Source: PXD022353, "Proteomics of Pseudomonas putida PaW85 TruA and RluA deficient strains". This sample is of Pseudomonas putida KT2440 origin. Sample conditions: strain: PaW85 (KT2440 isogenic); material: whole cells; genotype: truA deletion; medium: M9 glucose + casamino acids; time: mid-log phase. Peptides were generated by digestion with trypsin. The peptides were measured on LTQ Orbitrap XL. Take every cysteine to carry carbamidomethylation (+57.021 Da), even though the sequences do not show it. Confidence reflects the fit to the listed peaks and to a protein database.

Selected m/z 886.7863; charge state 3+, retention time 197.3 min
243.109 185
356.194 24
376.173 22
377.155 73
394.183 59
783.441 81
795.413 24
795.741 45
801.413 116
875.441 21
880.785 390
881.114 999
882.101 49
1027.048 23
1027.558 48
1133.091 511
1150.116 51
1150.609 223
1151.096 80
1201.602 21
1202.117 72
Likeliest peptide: QQHPDCVIDVLAPEWSRPILER [60%]
Observed mass: 2657.337 Da
Explained peaks: {"783.441": "y13++", "1027.048": "y17++", "1133.091": "y19++ +PD", "801.413": "y20+++ +H", "394.183": "b3 +QQH", "376.173": "b3-H2O", "377.155": "b3-NH3", "880.785": "parent-H2O+++", "881.114": "parent-NH3+++", "1027.558": "y17++ M+1"}